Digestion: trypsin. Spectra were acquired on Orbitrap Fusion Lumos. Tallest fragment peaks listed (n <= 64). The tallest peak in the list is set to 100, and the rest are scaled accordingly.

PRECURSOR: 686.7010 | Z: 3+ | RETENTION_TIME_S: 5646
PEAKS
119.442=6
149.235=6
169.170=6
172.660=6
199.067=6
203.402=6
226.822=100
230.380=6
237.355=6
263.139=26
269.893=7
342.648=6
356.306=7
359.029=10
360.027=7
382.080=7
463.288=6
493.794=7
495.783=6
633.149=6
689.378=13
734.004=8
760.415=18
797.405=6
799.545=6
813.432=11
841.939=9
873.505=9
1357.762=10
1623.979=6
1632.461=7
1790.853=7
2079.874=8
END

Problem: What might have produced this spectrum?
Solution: [TMTpro]-TGPEAILELEHMGLPF (0.99)

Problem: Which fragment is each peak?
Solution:
263.139 → y2
463.288 → b2
689.378 → b4
760.415 → b5
813.432 → b12++
841.939 → b13++
873.505 → b6
1357.762 → b10

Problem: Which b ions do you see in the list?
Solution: b2, b4, b5, b6, b10, b12 and b13.